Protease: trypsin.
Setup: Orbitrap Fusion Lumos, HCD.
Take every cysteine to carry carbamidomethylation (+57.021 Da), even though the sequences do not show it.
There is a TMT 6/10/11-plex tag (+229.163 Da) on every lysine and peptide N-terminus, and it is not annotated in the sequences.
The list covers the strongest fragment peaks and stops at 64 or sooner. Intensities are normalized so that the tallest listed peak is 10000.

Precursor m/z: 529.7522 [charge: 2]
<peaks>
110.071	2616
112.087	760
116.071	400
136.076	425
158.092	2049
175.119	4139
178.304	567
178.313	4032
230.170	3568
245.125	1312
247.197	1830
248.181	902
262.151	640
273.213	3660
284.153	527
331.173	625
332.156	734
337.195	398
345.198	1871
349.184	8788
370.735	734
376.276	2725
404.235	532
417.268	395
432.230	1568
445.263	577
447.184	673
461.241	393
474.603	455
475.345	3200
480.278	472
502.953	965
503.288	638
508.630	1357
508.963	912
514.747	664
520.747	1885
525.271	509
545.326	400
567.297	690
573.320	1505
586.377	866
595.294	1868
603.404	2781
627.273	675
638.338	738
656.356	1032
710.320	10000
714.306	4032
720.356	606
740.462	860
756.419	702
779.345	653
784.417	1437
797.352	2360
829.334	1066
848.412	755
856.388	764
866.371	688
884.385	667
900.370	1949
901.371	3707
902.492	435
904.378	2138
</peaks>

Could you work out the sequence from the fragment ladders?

With a charge of 2+, the precursor at m/z 529.7522 amounts to 1057.490 Da as a neutral molecule.

In the y series, reading runs from the C-terminus and begins at water plus a proton (19.018):
y1 175.119: +156.101 = R
y2 262.151: +87.032 = S
y3 349.184: +87.033 = S
y5 627.273: +278.089 = a gap that fits D + Y, or F + M, or M + M(+15.99) (order open)
y6 714.306: +87.033 = S
Going from the last y ion to the whole peptide (MH+): 344.19 = D with the terminal +229.16

Here is the b series, read from the N-terminus and starting from a proton (1.007):
b1 345.198: +344.191 = D with the terminal +229.16
b2 432.230: +87.032 = S
b3 595.294: +163.064 = Y
b4 710.320: +115.026 = D
b5 797.352: +87.032 = S
b6 884.385: +87.033 = S
From the last b ion to the whole peptide (MH+ - H2O): 156.10 = R

For the matched peptide, DSYDSSR, the calculated mass is 1057.488 Da.

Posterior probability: 0.99
Annotated peaks: y1 +R (175.119), y2 +S (262.151), y3 +S (349.184), y5 +YD (627.273), y6 +S (714.306), b1 +D (345.198), b2 +S (432.230), b3 +Y (595.294), b4 +D (710.320), b5 +S (797.352), b6 +S (884.385), y1-NH3 (158.092), y2-NH3 (245.125), y3-H2O (331.173), y3-NH3 (332.156), y4-NH3 (447.184), b5-H2O (779.345), b6-H2O (866.371), a2 (404.235), a3 (567.297), a6 (856.388), precursor-H2O²⁺ (520.747), immonium R-NH3 (112.087), immonium Y (136.076), cleaved tag (230.170)
Likely also present: TNQM(+15.99)QHQVK (3+, m/z 529.96): y1 (376.276), b2 (445.263), y2 (475.345), b3 (573.320), y3 (603.404), b4 (720.356), y4 (740.462), b5 (848.412)